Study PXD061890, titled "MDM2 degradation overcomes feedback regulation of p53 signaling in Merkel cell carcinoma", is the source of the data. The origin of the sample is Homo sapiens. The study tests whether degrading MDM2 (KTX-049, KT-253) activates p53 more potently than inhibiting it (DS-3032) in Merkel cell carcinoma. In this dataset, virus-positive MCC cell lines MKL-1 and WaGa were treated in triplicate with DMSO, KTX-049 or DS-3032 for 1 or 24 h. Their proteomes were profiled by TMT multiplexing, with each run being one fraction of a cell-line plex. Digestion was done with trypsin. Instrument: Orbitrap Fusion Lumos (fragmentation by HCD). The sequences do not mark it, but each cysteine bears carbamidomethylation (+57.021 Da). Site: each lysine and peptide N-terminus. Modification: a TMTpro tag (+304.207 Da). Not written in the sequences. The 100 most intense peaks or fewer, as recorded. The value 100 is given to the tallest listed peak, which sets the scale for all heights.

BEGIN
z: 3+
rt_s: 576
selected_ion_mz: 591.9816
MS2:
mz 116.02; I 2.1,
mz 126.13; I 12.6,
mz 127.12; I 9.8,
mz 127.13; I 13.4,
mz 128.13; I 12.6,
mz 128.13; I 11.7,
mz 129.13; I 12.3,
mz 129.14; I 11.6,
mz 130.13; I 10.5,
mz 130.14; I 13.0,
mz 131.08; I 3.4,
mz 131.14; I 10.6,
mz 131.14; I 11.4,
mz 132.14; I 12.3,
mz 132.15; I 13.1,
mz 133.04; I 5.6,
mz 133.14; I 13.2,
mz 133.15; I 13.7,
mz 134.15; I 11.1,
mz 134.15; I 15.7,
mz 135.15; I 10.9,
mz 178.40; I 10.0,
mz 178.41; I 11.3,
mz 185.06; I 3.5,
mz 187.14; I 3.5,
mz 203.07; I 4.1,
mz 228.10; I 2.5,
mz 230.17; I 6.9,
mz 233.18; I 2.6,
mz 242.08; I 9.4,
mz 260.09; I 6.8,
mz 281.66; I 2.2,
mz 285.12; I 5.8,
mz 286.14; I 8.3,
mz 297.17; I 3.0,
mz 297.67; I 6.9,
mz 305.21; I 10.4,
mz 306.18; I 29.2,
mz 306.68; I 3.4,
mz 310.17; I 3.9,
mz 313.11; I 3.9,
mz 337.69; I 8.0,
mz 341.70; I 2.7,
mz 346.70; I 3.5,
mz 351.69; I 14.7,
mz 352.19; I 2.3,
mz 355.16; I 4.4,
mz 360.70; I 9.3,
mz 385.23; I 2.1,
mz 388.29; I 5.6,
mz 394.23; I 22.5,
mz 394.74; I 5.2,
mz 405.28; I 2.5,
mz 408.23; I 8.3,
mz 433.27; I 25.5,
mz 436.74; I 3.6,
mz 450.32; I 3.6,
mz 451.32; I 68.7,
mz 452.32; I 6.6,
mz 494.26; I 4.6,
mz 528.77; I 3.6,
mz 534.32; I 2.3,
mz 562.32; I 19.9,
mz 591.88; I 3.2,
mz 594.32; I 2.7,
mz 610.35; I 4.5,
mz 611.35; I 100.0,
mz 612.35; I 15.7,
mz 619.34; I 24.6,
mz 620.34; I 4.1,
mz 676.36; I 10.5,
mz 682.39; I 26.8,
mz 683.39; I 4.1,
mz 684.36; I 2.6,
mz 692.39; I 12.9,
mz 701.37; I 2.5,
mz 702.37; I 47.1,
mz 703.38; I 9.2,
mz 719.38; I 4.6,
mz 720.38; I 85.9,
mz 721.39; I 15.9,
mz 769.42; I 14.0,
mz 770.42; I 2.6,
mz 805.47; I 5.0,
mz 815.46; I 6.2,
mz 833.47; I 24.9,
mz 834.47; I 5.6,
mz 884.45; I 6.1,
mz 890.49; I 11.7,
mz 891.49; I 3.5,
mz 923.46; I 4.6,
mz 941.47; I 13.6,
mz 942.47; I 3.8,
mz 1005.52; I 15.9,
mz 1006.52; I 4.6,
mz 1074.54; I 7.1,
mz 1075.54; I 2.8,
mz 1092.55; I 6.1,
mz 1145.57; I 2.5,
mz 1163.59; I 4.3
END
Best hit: QEGTLGDSACK, probability 99%
Modifications: only the fixed ones | Chemical formula: C61[13C]14H126N16[15N]4O26S | Error: +0.3 ppm | Intensity explained: 83% | Backbone bonds with an ion: 10 of 10 | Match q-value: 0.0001 | Protein: Mitogen-activated protein kinase kinase kinase 4 (MAP3K4, Q9Y6R4) | Protein's organism: Homo sapiens | Residues the ladder does not order: none
Marked peaks: y1 +K = 451.32, y2 +C = 611.35, y2^2 = 306.18, y3 +A = 682.39, y3^2 = 341.70, y4 +S = 769.42, y5 +D = 884.45, y6 +G = 941.47, b1 +Q = 433.27, b2 +E = 562.32, b3 +G = 619.34, b4 +T = 720.38, b5 +L = 833.47, b6 +G = 890.49, b7 +D = 1005.52, b8 +S = 1092.55, b9 +A = 1163.59, y2-NH3 = 594.32, y2-NH3^2 = 297.67, y6-H2O = 923.46, b4-H2O = 702.37, b5-H2O = 815.46, b8-H2O = 1074.54, b9-H2O = 1145.57, a1 = 405.28, a2 = 534.32, a4 = 692.39, a5 = 805.47, DS-H2O internal = 185.06, DS internal = 203.07, GDS-H2O internal = 242.08, GDS internal = 260.09, LGD internal = 286.14, immonium C(cam) = 133.04, intact tag = 305.21, tag reporter = 126.13, tag reporter = 127.12, tag reporter = 127.13, tag reporter = 128.13, tag reporter = 128.13, tag reporter = 129.13, tag reporter = 129.14, tag reporter = 130.13, tag reporter = 130.14, tag reporter = 131.14, tag reporter = 131.14, tag reporter = 132.14, tag reporter = 132.15, tag reporter = 133.14, tag reporter = 133.15, tag reporter = 134.15, tag reporter = 134.15, tag reporter = 135.15, y2^2 isotope = 306.68, y1 isotope = 452.32, y2 isotope = 612.35, b3 isotope = 620.34, y3 isotope = 683.39, b4-H2O isotope = 703.38, b4 isotope = 721.39, y4 isotope = 770.42, b5 isotope = 834.47, b6 isotope = 891.49, y6 isotope = 942.47, b7 isotope = 1006.52, b8-H2O isotope = 1075.54